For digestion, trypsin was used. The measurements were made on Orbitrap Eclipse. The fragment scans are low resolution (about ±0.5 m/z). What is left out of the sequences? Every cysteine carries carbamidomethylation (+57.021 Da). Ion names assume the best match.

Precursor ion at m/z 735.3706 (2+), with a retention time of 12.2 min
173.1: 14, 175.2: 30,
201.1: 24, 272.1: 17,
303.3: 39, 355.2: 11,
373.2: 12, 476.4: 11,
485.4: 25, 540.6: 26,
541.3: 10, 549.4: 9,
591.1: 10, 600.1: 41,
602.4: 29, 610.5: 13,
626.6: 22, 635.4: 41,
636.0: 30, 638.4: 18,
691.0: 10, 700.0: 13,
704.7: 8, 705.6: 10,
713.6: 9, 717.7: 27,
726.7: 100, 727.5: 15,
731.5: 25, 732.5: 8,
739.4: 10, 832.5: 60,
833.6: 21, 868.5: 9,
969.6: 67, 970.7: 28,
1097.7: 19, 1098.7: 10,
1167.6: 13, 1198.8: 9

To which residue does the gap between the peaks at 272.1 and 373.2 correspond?
The peaks are 101.1 apart, matching threonine (T) with residue mass 101.0.

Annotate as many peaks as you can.
ion	m/z
a2	173.1
y1	175.2
b2	201.1
b3	272.1
y2	303.3
b4-H2O	355.2
b4	373.2
y8-H2O^2	476.4
y8^2	485.4
y9^2	549.4
y10-H2O^2	591.1
y10^2	600.1
y5	602.4
y11^2	635.4
b6	638.4
y12-H2O^2	691.0
y12^2	700.0
precursor-H2O^2	726.7
y6	731.5
y6 iso1	732.5
b7	739.4
y7	832.5
y7 iso1	833.6
b8	868.5
y8	969.6
y8 iso1	970.7
y9	1097.7
y9 iso1	1098.7
b11	1167.6
y10	1198.8

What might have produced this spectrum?
AEATQHTEGLEKR
Estimated confidence: very strong

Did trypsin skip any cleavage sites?
The count is 1, after K12.

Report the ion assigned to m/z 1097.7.
mz=1097.7; ion=y9; description=the last 9 residues (QHTEGLEKR), charge 1+

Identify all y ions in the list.
y1, y2, y5, y6, y7, y8, y9, y10, y11 and y12.

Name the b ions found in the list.
b2, b3, b4, b6, b7, b8 and b11.